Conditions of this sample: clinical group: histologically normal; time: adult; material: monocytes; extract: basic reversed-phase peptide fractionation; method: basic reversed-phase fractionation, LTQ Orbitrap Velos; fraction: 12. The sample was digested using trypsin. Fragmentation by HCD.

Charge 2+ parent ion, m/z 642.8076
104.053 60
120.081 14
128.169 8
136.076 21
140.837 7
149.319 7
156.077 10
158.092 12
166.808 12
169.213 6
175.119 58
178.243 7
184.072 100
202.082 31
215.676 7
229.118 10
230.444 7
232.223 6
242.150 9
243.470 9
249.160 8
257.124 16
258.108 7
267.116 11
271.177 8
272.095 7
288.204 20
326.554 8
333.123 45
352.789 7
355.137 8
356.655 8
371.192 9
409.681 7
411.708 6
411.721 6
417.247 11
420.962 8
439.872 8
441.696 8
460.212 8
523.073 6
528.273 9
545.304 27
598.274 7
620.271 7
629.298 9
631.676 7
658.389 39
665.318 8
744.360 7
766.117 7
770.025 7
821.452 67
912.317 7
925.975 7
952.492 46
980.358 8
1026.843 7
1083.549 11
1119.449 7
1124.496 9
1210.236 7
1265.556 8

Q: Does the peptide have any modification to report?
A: Yes: carbamylation on the N-terminus.

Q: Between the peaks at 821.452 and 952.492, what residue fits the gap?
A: Gap of 131.040 observed, consistent with residue mass 131.040 for methionine (M).

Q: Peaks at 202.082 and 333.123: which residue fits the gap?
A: The match is methionine (M): gap 131.041, residue mass 131.040.

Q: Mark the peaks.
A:
175.12 y1 +R
288.20 y2 +L
417.25 y3 +E
545.30 y4 +Q
658.39 y5 +I
821.45 y6 +Y
952.49 y7 +M
202.08 b2 +(carb)-SA
333.12 b3 +M
158.09 y1-NH3
271.18 y2-NH3
528.27 y4-NH3
184.07 b2-H2O
242.15 int. IQ
258.11 int. QE
371.19 int. IQE
104.05 imm(M)
136.08 imm(Y)

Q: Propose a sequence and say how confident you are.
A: (carb)-SAMMYIQELR
How sure: 0.99

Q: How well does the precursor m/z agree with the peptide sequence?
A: The calculated m/z is 642.8074, so the error is +0.3 ppm.

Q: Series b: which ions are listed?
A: b2 and b3.